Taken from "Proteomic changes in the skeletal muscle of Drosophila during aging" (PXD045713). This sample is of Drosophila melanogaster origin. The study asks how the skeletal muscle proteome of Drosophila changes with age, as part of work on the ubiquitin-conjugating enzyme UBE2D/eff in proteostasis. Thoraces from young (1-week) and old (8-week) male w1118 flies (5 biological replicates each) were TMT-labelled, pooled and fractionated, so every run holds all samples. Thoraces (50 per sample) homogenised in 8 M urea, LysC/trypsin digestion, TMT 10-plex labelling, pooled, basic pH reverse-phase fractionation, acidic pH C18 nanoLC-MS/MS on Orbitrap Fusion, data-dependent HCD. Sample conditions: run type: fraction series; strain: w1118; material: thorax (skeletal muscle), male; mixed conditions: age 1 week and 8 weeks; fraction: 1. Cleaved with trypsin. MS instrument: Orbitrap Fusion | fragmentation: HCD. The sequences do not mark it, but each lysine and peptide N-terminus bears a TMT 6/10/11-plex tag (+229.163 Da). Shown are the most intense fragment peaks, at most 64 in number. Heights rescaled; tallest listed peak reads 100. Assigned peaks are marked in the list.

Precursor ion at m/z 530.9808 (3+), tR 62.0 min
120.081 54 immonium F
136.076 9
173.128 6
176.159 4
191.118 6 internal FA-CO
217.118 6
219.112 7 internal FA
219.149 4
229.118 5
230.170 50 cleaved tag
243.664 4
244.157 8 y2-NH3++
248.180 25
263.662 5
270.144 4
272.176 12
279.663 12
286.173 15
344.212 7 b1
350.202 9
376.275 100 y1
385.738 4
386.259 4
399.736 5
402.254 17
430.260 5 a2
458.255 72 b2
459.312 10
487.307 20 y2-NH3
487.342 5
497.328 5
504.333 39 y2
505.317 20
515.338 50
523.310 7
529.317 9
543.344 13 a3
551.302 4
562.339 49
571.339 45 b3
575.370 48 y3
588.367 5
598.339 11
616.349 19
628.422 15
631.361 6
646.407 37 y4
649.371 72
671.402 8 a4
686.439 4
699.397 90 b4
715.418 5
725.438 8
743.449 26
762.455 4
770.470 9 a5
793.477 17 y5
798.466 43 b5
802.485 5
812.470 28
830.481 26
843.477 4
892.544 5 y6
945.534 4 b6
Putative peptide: NNIQVFAAQK
Estimated confidence: 0.99
Mods: only the fixed ones
Explained intensity: 56%
Bonds covered: 9 of 9
Taxon: Drosophila melanogaster
Precursor neutral mass: 1589.921 Da
Order not fixed by the main ion series: none
Likely co-fragmented peptide: DLASVQNLM(ox)K (3+, m/z 531.64): 523.310 is y2 | 529.317 is b3 | 616.349 is b4 | 715.418 is b5 | 843.477 is b6